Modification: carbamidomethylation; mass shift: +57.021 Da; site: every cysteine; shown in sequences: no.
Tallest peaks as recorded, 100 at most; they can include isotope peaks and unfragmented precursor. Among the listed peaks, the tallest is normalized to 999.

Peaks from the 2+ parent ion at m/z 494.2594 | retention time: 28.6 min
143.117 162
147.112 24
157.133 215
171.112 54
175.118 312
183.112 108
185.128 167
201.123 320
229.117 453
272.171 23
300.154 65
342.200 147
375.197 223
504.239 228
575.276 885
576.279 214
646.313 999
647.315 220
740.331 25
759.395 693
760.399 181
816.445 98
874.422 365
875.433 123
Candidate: LDLAAEAER (50%); else LDIAAEAER (50%)
Mass alone cannot separate the I and L versions.
Labelled peaks, assuming the first: 157.133 -> int(LA-CO); 175.118 -> y1; 185.128 -> int(LA); 201.123 -> a2; 229.117 -> b2; 300.154 -> int(DLA); 342.200 -> b3; 375.197 -> y3; 504.239 -> y4; 575.276 -> y5; 576.279 -> y5 M+1; 646.313 -> y6; 647.315 -> y6 M+1; 759.395 -> y7; 760.399 -> y7 M+1; 874.422 -> y8; 875.433 -> y8 M+1

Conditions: Sample conditions: organism: Homo sapiens; material: dental calculus (ancient). The enzyme used for digestion was trypsin. Instrument for these spectra: Q Exactive HF.